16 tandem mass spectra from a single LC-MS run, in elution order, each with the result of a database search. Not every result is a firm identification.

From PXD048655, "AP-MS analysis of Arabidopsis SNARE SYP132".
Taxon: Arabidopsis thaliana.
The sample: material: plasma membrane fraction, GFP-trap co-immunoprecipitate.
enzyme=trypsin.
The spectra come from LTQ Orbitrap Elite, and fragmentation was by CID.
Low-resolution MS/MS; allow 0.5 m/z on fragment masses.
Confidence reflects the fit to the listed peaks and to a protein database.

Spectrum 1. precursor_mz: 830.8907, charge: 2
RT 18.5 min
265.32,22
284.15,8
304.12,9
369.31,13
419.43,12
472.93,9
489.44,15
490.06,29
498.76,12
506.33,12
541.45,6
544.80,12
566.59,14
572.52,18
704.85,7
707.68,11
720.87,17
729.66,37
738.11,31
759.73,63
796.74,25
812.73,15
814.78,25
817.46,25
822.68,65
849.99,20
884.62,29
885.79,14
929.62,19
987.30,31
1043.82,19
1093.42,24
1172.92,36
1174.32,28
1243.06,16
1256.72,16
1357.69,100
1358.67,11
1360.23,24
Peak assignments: 419.43 (y3), 759.73 (y6), 929.62 (y8), 1043.82 (y9), 1172.92 (y10), 738.11 (y13^2), 489.44 (b5), 1243.06 (b12), 1357.69 (b13), 812.73 (y7-H2O), 814.78 (b8-NH3), 884.62 (b9-H2O), 885.79 (b9-H2O+i), 1358.67 (b13+i)
Peptide candidates:
- SVSNTENVAPKDDER	very high, 99%

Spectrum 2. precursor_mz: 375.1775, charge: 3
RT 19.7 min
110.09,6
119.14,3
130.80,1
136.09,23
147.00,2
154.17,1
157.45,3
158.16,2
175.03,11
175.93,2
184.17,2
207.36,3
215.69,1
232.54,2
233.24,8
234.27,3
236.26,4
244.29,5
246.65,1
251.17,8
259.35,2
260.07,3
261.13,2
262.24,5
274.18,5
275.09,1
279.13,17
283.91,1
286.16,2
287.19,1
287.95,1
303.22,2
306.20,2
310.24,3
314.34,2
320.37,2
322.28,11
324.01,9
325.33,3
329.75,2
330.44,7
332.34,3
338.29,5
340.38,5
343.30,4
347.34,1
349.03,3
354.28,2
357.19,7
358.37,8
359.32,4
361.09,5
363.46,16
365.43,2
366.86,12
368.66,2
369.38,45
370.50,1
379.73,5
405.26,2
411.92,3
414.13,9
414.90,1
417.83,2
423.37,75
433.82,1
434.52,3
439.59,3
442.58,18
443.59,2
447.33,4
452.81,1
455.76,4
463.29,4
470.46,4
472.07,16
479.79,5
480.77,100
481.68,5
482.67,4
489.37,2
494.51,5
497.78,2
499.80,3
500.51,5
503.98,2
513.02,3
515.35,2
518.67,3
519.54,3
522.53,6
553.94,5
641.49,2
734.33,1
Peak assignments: nothing assigned
Peptide candidates: not identified

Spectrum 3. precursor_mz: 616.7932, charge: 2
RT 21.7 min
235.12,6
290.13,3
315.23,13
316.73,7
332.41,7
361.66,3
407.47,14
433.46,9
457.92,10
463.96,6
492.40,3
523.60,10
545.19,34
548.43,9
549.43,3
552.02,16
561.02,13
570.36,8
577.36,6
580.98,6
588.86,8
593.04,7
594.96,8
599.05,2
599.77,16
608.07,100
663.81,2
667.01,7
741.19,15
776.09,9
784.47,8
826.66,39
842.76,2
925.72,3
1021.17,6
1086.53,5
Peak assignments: 332.41 (y3), 433.46 (y4), 548.43 (y5), 826.66 (y7), 925.72 (y8), 545.19 (y9^2), 407.47 (b4), 570.36 (b5), 1086.53 (b10), 290.13 (b3-H2O), 608.07 (parent-H2O^2), 549.43 (y5+i)
Peptide candidates:
- GSYVYDDTGKK	very high, 99%

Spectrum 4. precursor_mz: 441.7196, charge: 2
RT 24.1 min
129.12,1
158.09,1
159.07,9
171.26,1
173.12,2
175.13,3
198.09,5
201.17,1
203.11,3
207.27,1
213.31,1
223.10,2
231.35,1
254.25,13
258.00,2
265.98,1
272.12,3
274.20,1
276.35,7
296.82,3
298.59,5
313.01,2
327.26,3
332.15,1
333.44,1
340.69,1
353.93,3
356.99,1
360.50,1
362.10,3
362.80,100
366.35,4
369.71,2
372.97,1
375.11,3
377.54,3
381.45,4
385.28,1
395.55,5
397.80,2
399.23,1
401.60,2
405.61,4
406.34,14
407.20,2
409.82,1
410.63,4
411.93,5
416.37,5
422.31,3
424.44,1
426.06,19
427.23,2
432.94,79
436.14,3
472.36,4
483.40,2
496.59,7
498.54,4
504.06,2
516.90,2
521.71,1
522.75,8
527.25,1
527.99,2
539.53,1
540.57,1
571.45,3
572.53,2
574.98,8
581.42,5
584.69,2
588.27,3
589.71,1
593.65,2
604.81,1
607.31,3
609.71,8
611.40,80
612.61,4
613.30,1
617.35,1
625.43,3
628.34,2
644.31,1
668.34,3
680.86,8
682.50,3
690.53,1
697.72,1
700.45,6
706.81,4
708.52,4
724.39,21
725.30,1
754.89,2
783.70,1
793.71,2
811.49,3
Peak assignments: 175.13 (y1), 276.35 (y2), 611.40 (y5), 724.39 (y6), 362.80 (y6^2), 811.49 (y7), 406.34 (y7^2), 159.07 (b2), 607.31 (b6), 708.52 (b7), 422.31 (y3-NH3), 254.25 (b3-H2O), 426.06 (b5-H2O), 432.94 (parent-H2O^2), 725.30 (y6+i)
Peptide candidates:
- ASLN(deam)GYTR	very high, 99%

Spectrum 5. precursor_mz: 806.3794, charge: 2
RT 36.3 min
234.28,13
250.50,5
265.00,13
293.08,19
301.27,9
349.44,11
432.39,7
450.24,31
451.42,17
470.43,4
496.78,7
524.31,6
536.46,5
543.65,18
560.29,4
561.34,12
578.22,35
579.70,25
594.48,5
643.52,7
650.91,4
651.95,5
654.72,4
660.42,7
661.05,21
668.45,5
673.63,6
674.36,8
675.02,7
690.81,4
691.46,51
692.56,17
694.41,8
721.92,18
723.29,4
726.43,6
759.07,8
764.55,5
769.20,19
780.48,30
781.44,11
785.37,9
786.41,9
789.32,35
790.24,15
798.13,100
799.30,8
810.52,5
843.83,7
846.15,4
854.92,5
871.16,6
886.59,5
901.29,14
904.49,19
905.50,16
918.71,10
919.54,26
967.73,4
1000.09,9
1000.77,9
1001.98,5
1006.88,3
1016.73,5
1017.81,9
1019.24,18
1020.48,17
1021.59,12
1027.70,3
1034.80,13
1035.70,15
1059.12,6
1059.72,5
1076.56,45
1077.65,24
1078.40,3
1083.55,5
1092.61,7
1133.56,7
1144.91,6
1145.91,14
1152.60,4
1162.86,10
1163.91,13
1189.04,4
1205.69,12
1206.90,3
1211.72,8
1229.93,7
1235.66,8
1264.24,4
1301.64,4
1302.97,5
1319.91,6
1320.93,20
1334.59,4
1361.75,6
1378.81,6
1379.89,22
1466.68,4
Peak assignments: 234.28 (y2), 450.24 (y4), 578.22 (y5), 691.46 (y6), 1076.56 (y10), 1205.69 (y11), 660.42 (y12^2), 293.08 (b2), 560.29 (y5-H2O), 674.36 (y6-NH3), 1301.64 (y12-H2O), 265.00 (a2), 692.56 (y6+i), 1077.65 (y10+i)
Peptide candidates:
- YENQ(deam)GTNLLQTDSK	moderate, 80%
- YEN(deam)QGTNLLQTDSK	very low, 10%
- YENQGTN(deam)LLQTDSK	very low, 10%

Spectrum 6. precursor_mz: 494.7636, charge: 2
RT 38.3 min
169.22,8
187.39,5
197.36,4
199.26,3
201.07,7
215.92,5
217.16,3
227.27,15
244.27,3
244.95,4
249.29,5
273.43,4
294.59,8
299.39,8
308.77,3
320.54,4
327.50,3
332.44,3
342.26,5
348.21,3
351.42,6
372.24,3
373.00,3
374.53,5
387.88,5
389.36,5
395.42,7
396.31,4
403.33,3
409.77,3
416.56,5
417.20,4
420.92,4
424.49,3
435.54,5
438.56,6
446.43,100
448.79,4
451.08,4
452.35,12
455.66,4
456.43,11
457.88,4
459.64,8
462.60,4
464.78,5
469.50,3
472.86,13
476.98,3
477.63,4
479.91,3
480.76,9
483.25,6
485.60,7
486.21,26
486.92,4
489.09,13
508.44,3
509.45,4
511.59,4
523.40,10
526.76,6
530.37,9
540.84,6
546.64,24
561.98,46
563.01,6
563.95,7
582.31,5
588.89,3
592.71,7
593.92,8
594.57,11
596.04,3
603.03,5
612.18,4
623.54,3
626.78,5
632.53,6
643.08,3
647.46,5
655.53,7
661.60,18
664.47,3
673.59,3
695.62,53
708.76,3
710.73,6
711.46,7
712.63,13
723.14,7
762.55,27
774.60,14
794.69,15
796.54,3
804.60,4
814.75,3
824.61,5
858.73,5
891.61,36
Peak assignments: 523.40 (y4), 695.62 (y6), 794.69 (y7), 891.61 (y8), 446.43 (y8^2), 814.75 (b8), 594.57 (y5 or b6), 486.21 (parent-H2O^2)
Peptide candidates:
- PPVTAQYGR	high, 95%

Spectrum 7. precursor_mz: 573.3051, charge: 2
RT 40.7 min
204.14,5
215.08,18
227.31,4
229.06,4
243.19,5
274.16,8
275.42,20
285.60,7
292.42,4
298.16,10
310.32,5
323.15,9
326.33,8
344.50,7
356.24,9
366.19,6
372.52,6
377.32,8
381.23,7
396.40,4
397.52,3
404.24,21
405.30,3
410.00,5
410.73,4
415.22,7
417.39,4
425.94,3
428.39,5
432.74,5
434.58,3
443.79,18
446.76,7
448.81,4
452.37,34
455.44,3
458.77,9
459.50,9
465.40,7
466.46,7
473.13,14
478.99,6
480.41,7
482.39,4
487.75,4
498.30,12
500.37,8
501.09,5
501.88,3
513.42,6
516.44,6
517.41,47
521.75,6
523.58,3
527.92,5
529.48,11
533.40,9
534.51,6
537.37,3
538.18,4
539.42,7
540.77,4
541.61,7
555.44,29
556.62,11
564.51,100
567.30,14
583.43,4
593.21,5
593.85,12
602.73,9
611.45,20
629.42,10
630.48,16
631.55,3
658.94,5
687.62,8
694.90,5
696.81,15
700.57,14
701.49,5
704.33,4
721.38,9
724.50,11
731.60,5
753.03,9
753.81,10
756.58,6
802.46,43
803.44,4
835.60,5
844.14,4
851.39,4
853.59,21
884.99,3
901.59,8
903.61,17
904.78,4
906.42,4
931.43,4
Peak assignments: 204.14 (y2), 404.24 (y4), 517.41 (y5), 630.48 (y6), 802.46 (y8), 903.61 (y9), 452.37 (y9^2), 243.19 (b2), 629.42 (b6), 326.33 (b3-H2O), 498.30 (b5-H2O), 611.45 (b6-H2O), 724.50 (b7-H2O), 853.59 (b8-H2O), 564.51 (parent-H2O^2), 405.30 (y4+i), 631.55 (y6+i), 803.44 (y8+i), 904.78 (y9+i)
Peptide candidates:
- ELTN(deam)GILEAGK	very high, 99%

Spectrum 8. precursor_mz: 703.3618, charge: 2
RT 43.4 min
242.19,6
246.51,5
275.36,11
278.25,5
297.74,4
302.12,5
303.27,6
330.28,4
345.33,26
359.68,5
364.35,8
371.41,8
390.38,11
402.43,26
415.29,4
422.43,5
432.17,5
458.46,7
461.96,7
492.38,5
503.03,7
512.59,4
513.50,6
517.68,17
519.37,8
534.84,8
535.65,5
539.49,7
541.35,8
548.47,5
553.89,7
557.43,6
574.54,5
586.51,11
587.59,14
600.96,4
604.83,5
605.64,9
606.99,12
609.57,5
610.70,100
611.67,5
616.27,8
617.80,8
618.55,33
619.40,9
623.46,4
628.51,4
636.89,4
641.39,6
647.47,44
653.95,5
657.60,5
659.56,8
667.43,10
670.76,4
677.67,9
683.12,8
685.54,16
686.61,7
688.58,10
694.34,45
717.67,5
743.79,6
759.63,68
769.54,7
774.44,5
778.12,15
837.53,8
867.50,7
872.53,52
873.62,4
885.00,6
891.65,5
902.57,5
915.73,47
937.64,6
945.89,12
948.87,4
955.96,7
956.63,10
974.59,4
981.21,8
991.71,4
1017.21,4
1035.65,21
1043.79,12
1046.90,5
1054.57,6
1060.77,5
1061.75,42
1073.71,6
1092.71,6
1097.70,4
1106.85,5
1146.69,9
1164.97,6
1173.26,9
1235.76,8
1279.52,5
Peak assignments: 345.33 (y3), 458.46 (y4), 587.59 (y5), 759.63 (y7), 872.53 (y8), 1035.65 (y9), 1235.76 (y11), 618.55 (y11^2), 242.19 (b3), 647.47 (b6), 1061.75 (b10), 1146.69 (y10-H2O), 371.41 (b4 or y7-H2O^2), 694.34 (parent-H2O^2), 873.62 (y8+i)
Peptide candidates:
- AVAEYLN(deam)GELPTK	high, 95%

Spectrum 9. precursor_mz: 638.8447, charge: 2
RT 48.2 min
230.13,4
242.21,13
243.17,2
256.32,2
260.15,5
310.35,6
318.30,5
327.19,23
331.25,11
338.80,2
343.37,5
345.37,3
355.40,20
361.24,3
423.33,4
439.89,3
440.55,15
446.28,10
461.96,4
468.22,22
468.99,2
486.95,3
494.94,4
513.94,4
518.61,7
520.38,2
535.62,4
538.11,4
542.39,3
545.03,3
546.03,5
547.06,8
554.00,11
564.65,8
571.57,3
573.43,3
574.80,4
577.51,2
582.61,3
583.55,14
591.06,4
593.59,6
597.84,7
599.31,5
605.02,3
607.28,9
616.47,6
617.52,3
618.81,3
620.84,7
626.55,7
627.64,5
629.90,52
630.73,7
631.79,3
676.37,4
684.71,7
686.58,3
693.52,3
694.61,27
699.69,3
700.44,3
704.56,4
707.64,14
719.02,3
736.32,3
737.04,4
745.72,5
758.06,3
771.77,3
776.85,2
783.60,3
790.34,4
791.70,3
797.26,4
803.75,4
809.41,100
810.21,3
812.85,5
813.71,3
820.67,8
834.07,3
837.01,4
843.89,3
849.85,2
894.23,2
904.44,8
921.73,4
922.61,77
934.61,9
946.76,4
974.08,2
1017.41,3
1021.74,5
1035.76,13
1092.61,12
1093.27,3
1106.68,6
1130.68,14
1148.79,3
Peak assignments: 331.25 (y3), 446.28 (y4), 694.61 (y6), 809.41 (y7), 922.61 (y8), 1035.76 (y9), 1106.68 (y10), 554.00 (y10^2), 242.21 (b3), 355.40 (b4), 468.22 (b5), 583.55 (b6), 1130.68 (b11), 327.19 (a4), 440.55 (a5), 629.90 (parent-H2O^2), 810.21 (y7+i)
Peptide candidates:
- LGALLDTM(ox)N(deam)ALK	very high, 99%

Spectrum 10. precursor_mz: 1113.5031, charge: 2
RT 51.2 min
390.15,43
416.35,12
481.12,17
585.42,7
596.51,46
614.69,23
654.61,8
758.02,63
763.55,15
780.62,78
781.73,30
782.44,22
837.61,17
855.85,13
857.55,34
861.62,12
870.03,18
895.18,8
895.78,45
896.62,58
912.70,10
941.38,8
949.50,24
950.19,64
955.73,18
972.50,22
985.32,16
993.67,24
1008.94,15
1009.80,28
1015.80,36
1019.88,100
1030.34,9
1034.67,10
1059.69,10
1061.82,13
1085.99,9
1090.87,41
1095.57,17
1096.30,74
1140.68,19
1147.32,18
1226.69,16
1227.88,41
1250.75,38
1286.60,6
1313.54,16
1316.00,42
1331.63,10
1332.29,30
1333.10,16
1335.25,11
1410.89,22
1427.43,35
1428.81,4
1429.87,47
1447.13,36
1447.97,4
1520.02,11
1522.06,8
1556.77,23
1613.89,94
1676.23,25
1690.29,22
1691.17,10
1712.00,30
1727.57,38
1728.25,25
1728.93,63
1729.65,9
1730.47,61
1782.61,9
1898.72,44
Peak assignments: 390.15 (y4), 780.62 (y8), 1226.69 (y12), 1313.54 (y13), 1427.43 (y14), 1727.57 (y17), 949.50 (y19^2), 1331.63 (b14), 763.55 (y8-NH3), 596.51 (b7-H2O), 782.44 (b9-NH3), 896.62 (b10-NH3), 1428.81 (b15-H2O), 781.73 (y8+i)
Peptide candidates:
- GLASGLN(deam)GQNSSMIDGGEFDGAK	low, 50%
- GLASGLNGQ(deam)NSSMIDGGEFDGAK	low, 40%
- something unlisted	very low, 10%

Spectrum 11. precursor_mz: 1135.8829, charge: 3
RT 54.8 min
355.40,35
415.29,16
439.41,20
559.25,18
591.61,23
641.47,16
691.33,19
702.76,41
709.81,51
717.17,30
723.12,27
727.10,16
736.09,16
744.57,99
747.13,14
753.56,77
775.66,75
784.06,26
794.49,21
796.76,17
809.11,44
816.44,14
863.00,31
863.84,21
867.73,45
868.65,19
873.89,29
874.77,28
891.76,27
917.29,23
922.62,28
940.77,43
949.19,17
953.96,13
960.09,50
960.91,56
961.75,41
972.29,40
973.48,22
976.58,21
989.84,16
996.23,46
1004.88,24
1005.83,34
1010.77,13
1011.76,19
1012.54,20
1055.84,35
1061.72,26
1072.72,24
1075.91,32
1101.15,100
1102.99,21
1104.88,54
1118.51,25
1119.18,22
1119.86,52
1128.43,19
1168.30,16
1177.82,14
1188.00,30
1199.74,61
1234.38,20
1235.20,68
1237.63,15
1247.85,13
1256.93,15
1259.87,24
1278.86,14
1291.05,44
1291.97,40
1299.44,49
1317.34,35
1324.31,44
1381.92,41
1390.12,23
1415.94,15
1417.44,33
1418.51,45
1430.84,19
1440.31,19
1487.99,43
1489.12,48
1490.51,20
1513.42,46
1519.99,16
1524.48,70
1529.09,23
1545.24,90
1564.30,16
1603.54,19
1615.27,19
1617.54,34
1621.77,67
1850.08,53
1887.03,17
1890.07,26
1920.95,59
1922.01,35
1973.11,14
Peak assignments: 775.66 (y7), 1487.99 (y14), 744.57 (y14^2), 1234.38 (y24^2), 1291.05 (y25^2), 1621.77 (y31^2), 867.73 (b15^2), 960.09 (b18^2), 1237.63 (b11-NH3), 1489.12 (y14+i)
Peptide candidates:
- YRPSSAYNAPFYTTNGGAPVSNN(deam)ISSLTIGER	very low, 20%
- YRPSSAYNAPFYTTNGGAPVSN(deam)NISSLTIGER	very low, 15%
- YRPSSAYN(deam)APFYTTNGGAPVSNNISSLTIGER	very low, 5%
- something unlisted	low, 60%

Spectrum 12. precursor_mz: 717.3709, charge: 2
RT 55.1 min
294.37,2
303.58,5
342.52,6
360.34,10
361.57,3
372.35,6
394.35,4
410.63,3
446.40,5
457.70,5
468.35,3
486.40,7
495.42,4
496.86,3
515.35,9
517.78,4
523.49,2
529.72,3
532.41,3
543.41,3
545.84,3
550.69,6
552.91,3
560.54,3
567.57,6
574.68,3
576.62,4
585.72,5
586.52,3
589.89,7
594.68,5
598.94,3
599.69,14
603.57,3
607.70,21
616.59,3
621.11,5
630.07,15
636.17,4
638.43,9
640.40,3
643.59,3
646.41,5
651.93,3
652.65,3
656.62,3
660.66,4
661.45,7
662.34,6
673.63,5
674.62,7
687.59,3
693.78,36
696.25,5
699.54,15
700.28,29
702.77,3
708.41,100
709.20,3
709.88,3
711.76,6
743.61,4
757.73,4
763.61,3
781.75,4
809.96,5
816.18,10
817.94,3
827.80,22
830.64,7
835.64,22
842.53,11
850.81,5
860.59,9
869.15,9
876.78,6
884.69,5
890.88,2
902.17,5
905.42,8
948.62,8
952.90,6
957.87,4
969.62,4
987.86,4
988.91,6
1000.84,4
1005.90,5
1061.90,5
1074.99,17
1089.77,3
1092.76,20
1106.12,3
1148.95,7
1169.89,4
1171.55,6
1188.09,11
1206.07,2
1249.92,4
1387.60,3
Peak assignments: 360.34 (y3), 607.70 (y5), 835.64 (y7), 948.62 (y8), 1092.76 (y10), 486.40 (b5), 599.69 (b6), 827.80 (b8), 884.69 (b9), 708.41 (parent-H2O^2)
Peptide candidates:
- VEISGLDIGW(kyn)GQR	high, 90%

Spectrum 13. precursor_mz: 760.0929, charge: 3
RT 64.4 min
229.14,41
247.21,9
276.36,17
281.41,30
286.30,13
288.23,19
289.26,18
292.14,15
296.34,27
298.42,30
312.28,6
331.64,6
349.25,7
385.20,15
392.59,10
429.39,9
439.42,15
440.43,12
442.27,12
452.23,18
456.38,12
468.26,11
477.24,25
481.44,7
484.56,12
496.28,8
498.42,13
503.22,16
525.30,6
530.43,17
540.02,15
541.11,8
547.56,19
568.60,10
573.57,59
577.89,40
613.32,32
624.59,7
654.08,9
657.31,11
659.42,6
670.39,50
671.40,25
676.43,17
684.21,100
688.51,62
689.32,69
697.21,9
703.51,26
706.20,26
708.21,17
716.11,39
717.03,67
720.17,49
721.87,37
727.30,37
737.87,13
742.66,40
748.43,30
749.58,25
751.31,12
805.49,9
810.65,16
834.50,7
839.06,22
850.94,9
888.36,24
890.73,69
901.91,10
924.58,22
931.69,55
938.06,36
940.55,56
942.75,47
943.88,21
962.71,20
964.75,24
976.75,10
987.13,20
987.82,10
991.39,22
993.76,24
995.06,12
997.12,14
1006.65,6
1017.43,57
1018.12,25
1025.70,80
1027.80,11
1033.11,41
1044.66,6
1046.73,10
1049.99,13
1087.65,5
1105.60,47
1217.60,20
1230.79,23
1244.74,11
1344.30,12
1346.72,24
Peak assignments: 349.25 (y3), 456.38 (y8^2), 676.43 (y13^2), 720.17 (y14^2), 525.30 (b5), 624.59 (b6), 684.21 (y6 or b15^2), 748.43 (y15^2 or b16^2)
Peptide candidates:
- LAVQLVTGGSGVNAVKVTYASSR as its M+1 isotope	low, 50%
- ALLSPAALIAQNAGVEGEVVVEK	very low, 5%
- something unlisted	low, 45%

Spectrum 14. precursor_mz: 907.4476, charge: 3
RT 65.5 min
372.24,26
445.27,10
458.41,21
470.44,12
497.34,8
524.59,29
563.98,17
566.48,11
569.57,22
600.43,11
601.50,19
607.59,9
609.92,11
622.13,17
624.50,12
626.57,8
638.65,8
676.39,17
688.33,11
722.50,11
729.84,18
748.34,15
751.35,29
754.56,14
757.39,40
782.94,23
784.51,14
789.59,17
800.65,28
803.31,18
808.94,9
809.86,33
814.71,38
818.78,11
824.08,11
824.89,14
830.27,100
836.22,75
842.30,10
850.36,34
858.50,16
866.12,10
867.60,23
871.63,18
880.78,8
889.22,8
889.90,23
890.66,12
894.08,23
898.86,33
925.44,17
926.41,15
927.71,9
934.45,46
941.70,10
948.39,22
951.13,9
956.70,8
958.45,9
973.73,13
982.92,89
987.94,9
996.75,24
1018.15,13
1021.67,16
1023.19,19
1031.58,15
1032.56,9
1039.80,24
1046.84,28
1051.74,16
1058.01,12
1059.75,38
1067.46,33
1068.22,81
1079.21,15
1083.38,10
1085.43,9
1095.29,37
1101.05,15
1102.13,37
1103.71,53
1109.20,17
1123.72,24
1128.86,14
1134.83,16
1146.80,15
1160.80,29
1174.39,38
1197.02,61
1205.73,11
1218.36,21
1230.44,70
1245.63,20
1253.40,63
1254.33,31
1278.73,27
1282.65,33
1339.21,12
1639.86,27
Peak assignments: 757.39 (y8), 858.50 (y9), 1021.67 (y10), 1205.73 (y12), 638.65 (y13^2), 889.90 (y17^2), 1039.80 (y20^2), 1068.22 (y21^2), 1103.71 (y22^2), 1160.80 (y23^2), 1253.40 (y25^2), 836.22 (y25^3), 850.36 (b17^2), 880.78 (y17-H2O^2), 497.34 (b5-H2O), 1278.73 (b26-H2O^2), 925.44 (y18^2 or b10-NH3), 982.92 (y19^2 or b19^2), 1218.36 (y24^2 or b12)
Peptide candidates:
- TLADNAGLN(deam)AM(ox)EIIAALYTGHGSGNTK	high, 95%

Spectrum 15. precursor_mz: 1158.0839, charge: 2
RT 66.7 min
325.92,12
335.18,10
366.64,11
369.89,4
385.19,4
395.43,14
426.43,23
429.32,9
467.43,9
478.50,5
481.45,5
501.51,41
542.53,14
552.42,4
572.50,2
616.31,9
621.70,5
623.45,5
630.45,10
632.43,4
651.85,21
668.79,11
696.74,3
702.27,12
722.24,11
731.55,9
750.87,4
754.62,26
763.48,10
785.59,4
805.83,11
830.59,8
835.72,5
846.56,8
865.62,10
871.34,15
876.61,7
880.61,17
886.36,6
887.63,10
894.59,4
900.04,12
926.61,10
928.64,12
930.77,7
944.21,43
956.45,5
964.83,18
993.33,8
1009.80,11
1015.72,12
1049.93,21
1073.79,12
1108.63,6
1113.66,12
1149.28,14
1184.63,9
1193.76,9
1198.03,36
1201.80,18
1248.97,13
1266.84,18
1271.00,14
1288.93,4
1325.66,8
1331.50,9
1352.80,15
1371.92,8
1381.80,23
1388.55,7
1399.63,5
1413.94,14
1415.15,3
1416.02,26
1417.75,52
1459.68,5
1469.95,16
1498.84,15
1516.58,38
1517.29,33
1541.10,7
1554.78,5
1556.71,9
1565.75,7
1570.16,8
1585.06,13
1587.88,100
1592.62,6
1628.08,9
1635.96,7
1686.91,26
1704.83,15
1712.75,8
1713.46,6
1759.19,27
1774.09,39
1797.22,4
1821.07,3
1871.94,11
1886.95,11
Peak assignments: 501.51 (y5), 630.45 (y6), 731.55 (y7), 846.56 (y8), 1266.84 (y12), 1417.75 (y13), 1516.58 (y14), 1587.88 (y15), 1686.91 (y16), 1774.09 (y17), 887.63 (y17^2), 1886.95 (y18), 944.21 (y18^2), 429.32 (b4), 542.53 (b5), 1049.93 (b10), 1193.76 (b12), 1469.95 (b14), 1585.06 (b15), 1871.94 (b18), 426.43 (y4-H2O), 1498.84 (y14-H2O), 785.59 (y15-H2O^2), 880.61 (b9-H2O), 1149.28 (parent-H2O^2)
Peptide candidates:
- IISDISVAVESGEFDTEGLLAK + a sodium ion in place of a proton (+21.982 Da) (site open)	high, 90%

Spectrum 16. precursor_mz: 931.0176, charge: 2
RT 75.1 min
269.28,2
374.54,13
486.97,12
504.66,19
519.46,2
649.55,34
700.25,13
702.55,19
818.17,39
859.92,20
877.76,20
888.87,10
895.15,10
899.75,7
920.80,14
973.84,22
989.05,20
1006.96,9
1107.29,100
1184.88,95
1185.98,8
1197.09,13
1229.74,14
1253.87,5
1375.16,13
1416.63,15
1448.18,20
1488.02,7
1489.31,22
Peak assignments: 973.84 (y9), 1184.88 (y11), 1375.16 (y12), 1488.02 (y13), 818.17 (y14^2), 374.54 (b3), 888.87 (b7), 1448.18 (b12), 649.55 (a5), 1185.98 (y11+i)
Peptide candidates:
- LLFLW(kyn)PNPSFIDPAVK	low, 40%
- something unlisted	low, 60%